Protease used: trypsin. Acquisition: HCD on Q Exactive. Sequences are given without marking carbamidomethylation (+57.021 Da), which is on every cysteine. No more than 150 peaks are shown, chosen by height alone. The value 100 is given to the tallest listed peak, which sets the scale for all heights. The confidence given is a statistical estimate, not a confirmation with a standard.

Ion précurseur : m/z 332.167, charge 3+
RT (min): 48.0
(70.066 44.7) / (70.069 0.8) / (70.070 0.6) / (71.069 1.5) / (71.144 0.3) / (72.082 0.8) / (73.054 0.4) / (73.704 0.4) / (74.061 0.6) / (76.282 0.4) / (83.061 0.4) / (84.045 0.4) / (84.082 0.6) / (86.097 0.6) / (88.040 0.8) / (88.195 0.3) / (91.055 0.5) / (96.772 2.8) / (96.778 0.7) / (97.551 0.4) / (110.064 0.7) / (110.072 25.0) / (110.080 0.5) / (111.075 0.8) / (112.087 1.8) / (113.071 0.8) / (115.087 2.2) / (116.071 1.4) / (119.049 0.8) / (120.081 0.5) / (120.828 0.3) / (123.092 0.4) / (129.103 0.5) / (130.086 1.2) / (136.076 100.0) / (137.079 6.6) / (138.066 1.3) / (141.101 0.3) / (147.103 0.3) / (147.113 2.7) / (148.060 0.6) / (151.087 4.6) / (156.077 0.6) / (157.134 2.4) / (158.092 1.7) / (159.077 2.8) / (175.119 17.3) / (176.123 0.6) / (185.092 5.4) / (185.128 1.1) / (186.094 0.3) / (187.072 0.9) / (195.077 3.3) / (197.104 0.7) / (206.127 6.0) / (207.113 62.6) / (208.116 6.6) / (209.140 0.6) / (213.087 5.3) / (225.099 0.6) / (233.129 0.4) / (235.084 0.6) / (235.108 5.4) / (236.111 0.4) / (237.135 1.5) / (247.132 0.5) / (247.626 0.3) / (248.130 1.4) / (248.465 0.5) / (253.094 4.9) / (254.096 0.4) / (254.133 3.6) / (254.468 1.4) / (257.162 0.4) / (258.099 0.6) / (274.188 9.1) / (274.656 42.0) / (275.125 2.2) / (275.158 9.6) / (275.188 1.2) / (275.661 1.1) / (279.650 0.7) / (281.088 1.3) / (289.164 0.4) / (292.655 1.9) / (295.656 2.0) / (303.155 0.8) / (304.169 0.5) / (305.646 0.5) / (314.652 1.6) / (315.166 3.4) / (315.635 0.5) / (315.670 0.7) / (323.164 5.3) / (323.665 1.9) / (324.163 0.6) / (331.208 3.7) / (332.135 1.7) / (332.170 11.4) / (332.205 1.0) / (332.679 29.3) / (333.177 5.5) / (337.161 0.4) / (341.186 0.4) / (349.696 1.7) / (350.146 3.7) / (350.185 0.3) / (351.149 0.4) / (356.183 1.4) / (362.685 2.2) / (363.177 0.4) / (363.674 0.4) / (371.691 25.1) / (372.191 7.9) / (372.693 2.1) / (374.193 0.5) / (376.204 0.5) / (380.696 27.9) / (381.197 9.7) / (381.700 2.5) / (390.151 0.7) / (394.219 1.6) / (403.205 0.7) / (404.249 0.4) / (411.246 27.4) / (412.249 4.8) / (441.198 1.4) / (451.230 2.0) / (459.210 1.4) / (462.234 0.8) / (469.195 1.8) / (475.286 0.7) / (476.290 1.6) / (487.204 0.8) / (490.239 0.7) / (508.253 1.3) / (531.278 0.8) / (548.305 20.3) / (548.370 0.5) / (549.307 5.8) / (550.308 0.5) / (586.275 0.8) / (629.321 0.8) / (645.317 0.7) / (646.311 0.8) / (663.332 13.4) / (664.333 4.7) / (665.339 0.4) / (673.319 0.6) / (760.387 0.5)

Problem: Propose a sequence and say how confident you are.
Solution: AYPDHHVR (99%)

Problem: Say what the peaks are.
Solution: 136.076 [immonium Y] | 207.113 [a2] | 70.066 [immonium P] | 274.656 [y4 2+] | 380.696 [y6 2+] | 411.246 [y3] | 371.691 [y6-H2O 2+] | 110.072 [immonium H] | 548.305 [y4] | 175.119 [y1] | 663.332 [y5] | 332.170 [precursor 3+] | 381.197 [y6 2+ 13C] | 275.158 [y4 2+ 13C] | 274.188 [y2] | 372.191 [y6-H2O 2+ 13C] | 208.116 [a2 13C] | 137.079 [immonium Y 13C] | 206.127 [y3 2+] | 549.307 [y4 13C] | 185.092 [int. PD-CO] | 235.108 [b2] | 323.164 [y5-H2O 2+] | 213.087 [int. PD] | 253.094 [int. DH] | 412.249 [y3 13C] | 664.333 [y5 13C] | 350.146 [int. PDH] | 254.133 [y6 3+] | 381.700 [y6 2+ 13C2] | 275.125 [int. HH] | 372.693 [y6-H2O 2+ 13C2] | 323.665 [y5-H2O 2+ 13C] | 112.087 [immonium R-NH3] | 158.092 [y1-NH3] | 394.219 [y3-NH3] | 71.069 [immonium P 13C] | 237.135 [int. HV] | 254.468 [y6 3+ 13C] | 275.661 [y4 2+ 13C2] | 586.275 [int. PDHHV] | 88.040 [immonium D] | 487.204 [int. PDHH] | 646.311 [y5-NH3] | 531.278 [y4-NH3] | 72.082 [immonium V] | 111.075 [immonium H 13C] | 645.317 [y5-H2O] | 390.151 [int. DHH] | 176.123 [y1 13C] | 209.140 [int. HV-CO] | 225.099 [int. DH-CO] | 374.193 [int. HHV] | 304.169 [a3] | 247.132 [int. HH-CO] | 550.308 [y4 13C2] | 760.387 [y6] | 665.339 [y5 13C2] | 254.096 [int. DH 13C] | 351.149 [int. PDH 13C] | 236.111 [b2 13C] | 257.162 [y2-NH3] | 186.094 [int. PD-CO 13C]